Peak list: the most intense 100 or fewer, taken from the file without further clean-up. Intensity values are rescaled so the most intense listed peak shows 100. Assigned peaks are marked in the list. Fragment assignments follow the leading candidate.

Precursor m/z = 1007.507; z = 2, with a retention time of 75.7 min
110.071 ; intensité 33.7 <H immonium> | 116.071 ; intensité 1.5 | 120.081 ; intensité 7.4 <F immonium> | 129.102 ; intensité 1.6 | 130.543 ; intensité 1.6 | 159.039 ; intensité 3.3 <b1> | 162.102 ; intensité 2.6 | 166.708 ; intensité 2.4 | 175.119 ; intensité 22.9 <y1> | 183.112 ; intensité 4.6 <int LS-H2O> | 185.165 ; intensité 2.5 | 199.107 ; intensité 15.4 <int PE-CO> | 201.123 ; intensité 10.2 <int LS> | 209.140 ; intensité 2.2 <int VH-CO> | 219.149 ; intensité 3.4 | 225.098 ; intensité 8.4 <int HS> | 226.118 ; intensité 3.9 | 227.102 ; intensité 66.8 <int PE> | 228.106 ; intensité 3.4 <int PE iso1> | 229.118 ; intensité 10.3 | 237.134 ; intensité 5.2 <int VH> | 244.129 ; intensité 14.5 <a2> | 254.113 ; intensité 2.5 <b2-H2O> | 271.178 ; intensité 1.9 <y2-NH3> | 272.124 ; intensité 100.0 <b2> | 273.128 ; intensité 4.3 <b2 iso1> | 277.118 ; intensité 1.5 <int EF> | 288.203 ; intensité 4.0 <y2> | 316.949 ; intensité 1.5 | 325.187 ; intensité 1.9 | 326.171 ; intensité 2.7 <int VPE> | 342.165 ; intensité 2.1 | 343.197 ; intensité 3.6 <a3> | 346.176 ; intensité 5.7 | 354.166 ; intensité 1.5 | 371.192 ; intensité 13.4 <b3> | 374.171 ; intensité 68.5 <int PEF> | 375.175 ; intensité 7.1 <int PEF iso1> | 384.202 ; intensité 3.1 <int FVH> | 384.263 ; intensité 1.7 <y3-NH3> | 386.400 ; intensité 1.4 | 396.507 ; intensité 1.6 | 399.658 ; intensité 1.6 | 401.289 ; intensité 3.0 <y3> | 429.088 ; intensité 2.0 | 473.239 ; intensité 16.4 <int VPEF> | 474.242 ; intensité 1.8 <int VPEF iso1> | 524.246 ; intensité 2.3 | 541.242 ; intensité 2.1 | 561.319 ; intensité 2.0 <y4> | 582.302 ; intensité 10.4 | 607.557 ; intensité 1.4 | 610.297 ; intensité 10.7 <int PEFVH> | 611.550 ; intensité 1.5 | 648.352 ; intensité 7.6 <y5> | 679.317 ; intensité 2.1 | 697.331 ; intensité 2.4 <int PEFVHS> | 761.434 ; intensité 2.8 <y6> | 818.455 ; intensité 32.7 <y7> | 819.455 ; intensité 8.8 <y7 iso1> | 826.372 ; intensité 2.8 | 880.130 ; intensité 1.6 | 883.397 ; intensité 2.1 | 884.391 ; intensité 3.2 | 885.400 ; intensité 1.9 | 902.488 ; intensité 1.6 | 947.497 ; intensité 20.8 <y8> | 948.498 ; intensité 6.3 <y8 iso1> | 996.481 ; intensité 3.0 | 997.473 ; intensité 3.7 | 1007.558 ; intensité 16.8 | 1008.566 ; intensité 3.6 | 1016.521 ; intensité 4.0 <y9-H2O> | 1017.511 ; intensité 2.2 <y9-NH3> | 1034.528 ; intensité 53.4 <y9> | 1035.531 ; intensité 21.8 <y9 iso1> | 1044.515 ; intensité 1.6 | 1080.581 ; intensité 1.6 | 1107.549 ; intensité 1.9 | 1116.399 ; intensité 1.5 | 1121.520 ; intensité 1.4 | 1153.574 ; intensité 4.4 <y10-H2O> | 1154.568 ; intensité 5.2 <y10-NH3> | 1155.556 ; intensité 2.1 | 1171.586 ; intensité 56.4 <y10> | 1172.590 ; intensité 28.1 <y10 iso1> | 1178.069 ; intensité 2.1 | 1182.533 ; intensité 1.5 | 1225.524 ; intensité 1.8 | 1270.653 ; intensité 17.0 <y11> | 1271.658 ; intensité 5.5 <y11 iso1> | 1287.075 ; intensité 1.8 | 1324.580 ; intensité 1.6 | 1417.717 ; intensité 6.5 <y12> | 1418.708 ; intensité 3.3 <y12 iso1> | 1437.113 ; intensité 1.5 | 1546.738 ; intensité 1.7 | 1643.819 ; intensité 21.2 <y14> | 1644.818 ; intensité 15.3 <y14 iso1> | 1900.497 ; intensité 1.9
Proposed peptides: {"(carb)-DLVPEFVHSEGLSC(cam)LIR": 0.99}
Calculated mass: 2012.9990 Da
Intensity explained: 85%
Backbone bonds with an ion: 15 of 16
From protein: FH1/FH2 domain-containing protein 1 (FHOD1, Q9Y613)
Organism: Homo sapiens
Residues the ladder does not order: P4-E5

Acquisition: Biological source: Homo sapiens. Sample details: clinical group: histologically normal; time: adult; material: platelets; extract: basic reversed-phase peptide fractionation; method: basic reversed-phase fractionation, LTQ Orbitrap Velos; fraction: 19. Proteolytic enzyme: trypsin. Fragmentation method: HCD.